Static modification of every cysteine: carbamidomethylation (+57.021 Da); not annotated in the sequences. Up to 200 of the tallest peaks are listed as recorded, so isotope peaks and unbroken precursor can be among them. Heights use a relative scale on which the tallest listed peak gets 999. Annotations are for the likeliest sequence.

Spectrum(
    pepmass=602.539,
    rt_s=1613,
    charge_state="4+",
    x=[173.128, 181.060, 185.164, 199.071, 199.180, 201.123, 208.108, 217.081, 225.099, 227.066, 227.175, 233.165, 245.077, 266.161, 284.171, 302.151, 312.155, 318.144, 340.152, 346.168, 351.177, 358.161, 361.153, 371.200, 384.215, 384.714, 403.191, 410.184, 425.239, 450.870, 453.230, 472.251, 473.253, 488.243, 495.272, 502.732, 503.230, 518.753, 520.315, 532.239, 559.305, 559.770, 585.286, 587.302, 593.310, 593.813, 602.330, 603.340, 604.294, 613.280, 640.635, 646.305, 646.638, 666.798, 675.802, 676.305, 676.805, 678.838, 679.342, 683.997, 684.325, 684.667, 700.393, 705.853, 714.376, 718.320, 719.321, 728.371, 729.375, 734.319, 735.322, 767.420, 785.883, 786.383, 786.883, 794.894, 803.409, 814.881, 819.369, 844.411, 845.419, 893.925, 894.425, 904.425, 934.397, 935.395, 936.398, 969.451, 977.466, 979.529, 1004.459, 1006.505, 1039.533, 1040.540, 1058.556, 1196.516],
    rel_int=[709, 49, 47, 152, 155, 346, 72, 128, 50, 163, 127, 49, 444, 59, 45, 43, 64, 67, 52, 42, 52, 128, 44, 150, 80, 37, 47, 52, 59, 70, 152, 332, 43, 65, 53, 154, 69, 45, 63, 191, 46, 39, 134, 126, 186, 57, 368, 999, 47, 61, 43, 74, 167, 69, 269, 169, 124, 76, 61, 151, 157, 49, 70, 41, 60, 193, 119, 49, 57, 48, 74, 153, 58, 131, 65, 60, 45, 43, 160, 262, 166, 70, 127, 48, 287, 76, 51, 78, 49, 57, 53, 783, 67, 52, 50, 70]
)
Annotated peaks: y(2) (284.171), y(3) (371.200), y(4) (472.251), y(5)++ (302.151), y(6) (718.320), y(7) (819.369), y(7)++ (410.184), y(8) (934.397), y(10) (1196.516), y(12)++ (675.802), y(12)+++ (450.870), y(16)+++ (613.280), y(17)+++ (646.305), y(18)+++ (683.997), b(2) (245.077), b(3) (358.161), b(14)++ (794.894), y(2)-H2O (266.161), y(5)-H2O (585.286), y(12)-H2O++ (666.798), y(13)-H2O++ (735.322), b(2)-H2O (227.066), b(3)-H2O (340.152), b(4)-H2O (453.230), b(7)-H2O (803.409), b(9)-H2O (1039.533), b(12)-H2O++ (678.838), b(13)-H2O++ (728.371), b(14)-H2O++ (785.883), b(14)-NH3++ (786.383), b(16)-H2O++ (893.925), b(16)-NH3++ (894.425), a(2) (217.081), internal II-CO (199.180), internal SH (225.099), internal II (227.175), internal PGY (318.144), internal VNH (351.177), internal PGYVD (532.239), y(4) 13C (473.253), y(17)+++ 13C (646.638), y(12)++ 13C (676.305), y(12)++ 13C2 (676.805), b(12)-H2O++ 13C (679.342), y(6) 13C (719.321), b(14)-NH3++ 13C (786.883), y(8) 13C (935.395), y(8) 13C2 (936.398), b(9)-H2O 13C (1040.540)
Suggested sequence: EDIIVNHVHPGYVDTDMTSHK (99%)
Mods: none | Theoretical neutral mass: 2406.1274 Da | Explained intensity: 47% | Bond coverage: 13 of 20 | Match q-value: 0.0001 | Source protein: carbonyl reductase (NADPH) (NEZAVI_LOCUS12654, A0A9P0MVN7) | Taxon: Nezara viridula | Measured neutral mass: 2406.127 Da | Order not shown by the fragments: E1-D2, N6-H9, P10-G11, Y12-V13, H20-K21

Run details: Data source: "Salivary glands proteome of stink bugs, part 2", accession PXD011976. Sample from Nezara viridula. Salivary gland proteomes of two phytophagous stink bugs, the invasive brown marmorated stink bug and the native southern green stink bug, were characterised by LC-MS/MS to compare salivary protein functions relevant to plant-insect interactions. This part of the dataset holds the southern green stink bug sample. Digested with trypsin. Spectrometer: Q Exactive Plus.